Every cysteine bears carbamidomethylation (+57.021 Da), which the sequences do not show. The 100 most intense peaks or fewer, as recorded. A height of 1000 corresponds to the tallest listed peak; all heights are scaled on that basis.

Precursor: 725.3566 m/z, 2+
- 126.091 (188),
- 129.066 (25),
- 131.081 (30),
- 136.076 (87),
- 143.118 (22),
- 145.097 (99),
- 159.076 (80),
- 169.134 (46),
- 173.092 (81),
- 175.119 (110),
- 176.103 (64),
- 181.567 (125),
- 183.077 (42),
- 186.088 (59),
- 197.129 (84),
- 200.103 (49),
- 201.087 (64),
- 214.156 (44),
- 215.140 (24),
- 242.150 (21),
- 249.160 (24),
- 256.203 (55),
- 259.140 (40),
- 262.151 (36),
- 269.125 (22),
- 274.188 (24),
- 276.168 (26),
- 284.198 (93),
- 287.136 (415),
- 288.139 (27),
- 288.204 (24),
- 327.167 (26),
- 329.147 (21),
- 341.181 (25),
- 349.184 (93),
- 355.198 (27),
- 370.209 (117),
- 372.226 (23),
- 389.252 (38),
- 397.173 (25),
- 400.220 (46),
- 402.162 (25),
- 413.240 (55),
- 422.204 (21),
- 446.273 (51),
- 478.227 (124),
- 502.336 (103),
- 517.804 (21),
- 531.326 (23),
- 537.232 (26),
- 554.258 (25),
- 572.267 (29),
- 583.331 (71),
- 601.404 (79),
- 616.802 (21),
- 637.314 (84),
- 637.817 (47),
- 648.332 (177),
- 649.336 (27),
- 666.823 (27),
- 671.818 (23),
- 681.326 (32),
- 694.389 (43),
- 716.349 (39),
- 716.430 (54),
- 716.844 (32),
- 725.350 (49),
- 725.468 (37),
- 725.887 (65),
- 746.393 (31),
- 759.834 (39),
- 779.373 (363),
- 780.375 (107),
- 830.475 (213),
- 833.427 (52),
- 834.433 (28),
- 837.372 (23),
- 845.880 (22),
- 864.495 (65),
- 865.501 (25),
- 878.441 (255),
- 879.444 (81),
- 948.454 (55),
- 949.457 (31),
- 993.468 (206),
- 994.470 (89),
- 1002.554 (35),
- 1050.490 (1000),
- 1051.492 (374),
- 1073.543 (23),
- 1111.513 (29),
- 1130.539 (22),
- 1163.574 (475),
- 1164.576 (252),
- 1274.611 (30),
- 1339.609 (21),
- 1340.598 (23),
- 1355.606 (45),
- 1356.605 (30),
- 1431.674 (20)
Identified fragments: y1 +R 175.119; y2 +S 262.151; y3 +S 349.184; y4 +E 478.227; y5 +K[+42.0106] 648.332; y6 +M 779.373; y7 +V 878.441; y8 +D 993.468; y9 +G 1050.490; y10 +L 1163.574; b2 +TG 159.076; b3 +Q 287.136; b4 +L 400.220; b6 +GD 572.267; y11-NH3 1274.611; y11-H2O++ 637.314; b3-H2O 269.125; b6-H2O 554.258; a2 131.081; a3 259.140; a4 372.226; prec-H2O++ 716.349; prec++ 725.350; internal-GQ 186.088; internal-QL-CO 214.156; internal-QL 242.150; Imm-K(ac)-NH3 126.091; Imm-K(ac) 143.118; b3 iso1 288.139; y11-H2O++ iso1 637.817; y5 iso1 649.336; y6 iso1 780.375; y7 iso1 879.444; y8 iso1 994.470; y9 iso1 1051.492; y10 iso1 1164.576
Proposed peptides:
* TGQLGDVMK[+42.0106]ESSR: confident, 99%
Modifications: acetylation on K9; Theoretical neutral mass: 1448.6929 Da; Mass error: +3.9 ppm; Intensity explained: 63%; Bond coverage: 11 of 12; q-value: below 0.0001; Observed mass: 1448.699 Da

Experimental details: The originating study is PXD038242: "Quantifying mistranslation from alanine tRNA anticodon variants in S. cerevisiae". The sample was taken from Saccharomyces cerevisiae. Protease: trypsin. Setup: Orbitrap Eclipse, HCD.